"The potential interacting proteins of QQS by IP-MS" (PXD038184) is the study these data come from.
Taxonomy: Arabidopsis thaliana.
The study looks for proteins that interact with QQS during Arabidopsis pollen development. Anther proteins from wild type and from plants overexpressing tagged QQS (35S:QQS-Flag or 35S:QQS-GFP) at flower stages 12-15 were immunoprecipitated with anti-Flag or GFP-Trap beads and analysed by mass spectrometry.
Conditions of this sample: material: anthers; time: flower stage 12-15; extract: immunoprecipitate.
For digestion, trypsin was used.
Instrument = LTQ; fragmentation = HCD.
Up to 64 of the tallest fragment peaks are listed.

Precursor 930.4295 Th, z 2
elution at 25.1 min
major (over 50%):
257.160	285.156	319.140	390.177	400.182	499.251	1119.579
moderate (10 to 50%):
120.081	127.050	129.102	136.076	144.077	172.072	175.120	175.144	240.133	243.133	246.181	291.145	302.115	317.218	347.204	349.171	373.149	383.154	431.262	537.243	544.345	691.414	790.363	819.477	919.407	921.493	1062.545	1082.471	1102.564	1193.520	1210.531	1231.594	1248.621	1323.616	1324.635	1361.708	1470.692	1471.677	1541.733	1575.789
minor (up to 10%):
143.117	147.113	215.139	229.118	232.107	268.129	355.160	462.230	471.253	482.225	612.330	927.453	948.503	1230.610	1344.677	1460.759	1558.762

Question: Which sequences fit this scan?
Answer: (cam)-NFAFIQYEAQEDATR 85%; else something else 15%

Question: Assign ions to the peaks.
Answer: imm(F) 120.081 | imm(Y) 136.076 | a1 144.077 | b1 172.072 | y1 175.120 | a2 291.145 | b2-NH3 302.115 | b2 319.140 | y3 347.204 | b3-NH3 373.149 | b3 390.177 | y4 462.230 | b4 537.243 | y7 790.363 | y8 919.407 | y9 1082.471 | y10-NH3 1193.520 | y10 1210.531 | y11 1323.616 | y12 1470.692 | y13 1541.733

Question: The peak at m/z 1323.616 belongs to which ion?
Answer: m/z 1323.616 is y11: the last 11 residues (IQYEAQEDATR), charge 1+.